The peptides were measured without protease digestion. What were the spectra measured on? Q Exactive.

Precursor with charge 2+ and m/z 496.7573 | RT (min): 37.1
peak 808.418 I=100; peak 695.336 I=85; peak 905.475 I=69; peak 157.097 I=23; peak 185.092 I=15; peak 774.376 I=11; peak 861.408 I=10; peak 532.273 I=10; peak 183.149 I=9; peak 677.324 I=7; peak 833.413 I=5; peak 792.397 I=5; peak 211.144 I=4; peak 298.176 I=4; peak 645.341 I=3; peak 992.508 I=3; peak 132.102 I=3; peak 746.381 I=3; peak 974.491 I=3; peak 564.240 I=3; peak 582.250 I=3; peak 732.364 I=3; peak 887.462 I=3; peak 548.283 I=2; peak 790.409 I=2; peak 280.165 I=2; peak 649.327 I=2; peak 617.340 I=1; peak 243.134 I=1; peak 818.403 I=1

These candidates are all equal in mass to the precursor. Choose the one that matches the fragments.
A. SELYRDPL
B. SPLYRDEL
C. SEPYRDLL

B, that is, SPLYRDEL. b and y ions matched in the spectrum: 4 for A, 10 for B and 3 for C.

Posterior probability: 99%
Matched peaks:
808.42: y6
695.34: y5
905.48: y7
157.10: a2
185.09: b2
774.38: internal-PLYRDE
861.41: b7
532.27: y4
183.15: internal-PL-CO
677.32: y5-H2O
833.41: a7
211.14: internal-PL
298.18: b3
992.51: p
132.10: y1
564.24: internal-YRDE
732.36: b6
887.46: y7-H2O
548.28: internal-LYRD
790.41: y6-H2O
280.17: b3-H2O
617.34: b5
243.13: y2-H2O